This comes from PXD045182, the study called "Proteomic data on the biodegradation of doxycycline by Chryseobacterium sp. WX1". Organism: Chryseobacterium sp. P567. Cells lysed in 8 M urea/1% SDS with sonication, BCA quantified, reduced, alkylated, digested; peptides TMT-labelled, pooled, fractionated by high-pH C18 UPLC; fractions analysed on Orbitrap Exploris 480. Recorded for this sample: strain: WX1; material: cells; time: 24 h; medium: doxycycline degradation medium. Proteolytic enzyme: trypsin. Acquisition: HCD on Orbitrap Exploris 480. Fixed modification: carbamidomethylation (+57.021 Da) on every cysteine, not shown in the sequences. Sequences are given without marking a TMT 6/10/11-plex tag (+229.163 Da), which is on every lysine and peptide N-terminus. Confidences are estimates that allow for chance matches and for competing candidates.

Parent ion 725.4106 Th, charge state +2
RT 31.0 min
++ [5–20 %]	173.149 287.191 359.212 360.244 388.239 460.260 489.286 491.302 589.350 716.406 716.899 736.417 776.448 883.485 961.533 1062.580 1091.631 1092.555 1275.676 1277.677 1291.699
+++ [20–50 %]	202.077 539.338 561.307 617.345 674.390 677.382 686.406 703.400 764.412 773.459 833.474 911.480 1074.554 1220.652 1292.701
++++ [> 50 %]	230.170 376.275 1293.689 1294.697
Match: GTTQFFYK (confidence 99%)
Mods: only the fixed ones
Elemental formula: C64[13C]8H106N12[15N]2O17
Calculated monoisotopic mass: 1448.8069 Da
Precursor mass error: -0.2 ppm
Matched intensity: 55%
Cleavages seen: 7 of 7
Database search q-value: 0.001
Neutral mass: 1448.807 Da
Order taken from the database: none
Annotated peaks: whole tag = 230.170; b1 = 287.191; a2 = 360.244; y1 = 376.275; b2 = 388.239; b3 = 489.286; y2 = 539.338; a4 = 589.350; b4 = 617.345; y3 = 686.406; prec-H2O++ = 716.406; prec-NH3++ = 716.899; a5 = 736.417; b5 = 764.412; y4 = 833.474; a6 = 883.485; b6 = 911.480; y5 = 961.533; y6 = 1062.580; b7 = 1074.554